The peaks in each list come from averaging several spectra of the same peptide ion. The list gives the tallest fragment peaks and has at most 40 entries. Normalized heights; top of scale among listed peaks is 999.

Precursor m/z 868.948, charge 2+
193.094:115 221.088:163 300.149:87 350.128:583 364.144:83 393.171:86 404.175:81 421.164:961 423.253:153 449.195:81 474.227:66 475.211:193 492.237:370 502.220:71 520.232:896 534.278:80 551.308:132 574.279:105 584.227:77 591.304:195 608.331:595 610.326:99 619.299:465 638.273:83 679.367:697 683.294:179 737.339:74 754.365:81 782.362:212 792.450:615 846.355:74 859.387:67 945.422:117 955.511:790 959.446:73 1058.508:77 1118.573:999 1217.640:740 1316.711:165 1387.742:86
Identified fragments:
- y3 +YLK, 423.253
- y4 +Q, 551.308
- y5 +G, 608.331
- y6 +A, 679.367
- y7 +L, 792.450
- y8 +Y, 955.511
- y9 +Y, 1118.573
- y10 +V, 1217.640
- y11 +V, 1316.711
- y12 +A, 1387.742
- b2 +GY, 221.088
- b3 +E, 350.128
- b4 +A, 421.164
- b5 +V, 520.232
- b6 +V, 619.299
- b7 +Y, 782.362
- b8 +Y, 945.422
- b9 +L, 1058.508
- y4-NH3, 534.278
- y5-NH3, 591.304
- b5-H2O, 502.220
- a2, 193.094
- a4, 393.171
- a5, 492.237
- a7, 754.365
- int EAV, 300.149
- int YEA, 364.144
Top hit: GYEAVVYYLAGQYLK (confidence 99%)
Modified residues: none
Calculated monoisotopic mass: 1735.8821 Da
Cleavages seen: 11 of 14
Taxon: Zea mays
Order not fixed by the main ion series: G1-Y2, Y13-K15

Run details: Sample organism: Zea mays. Method used for fragmentation: CID.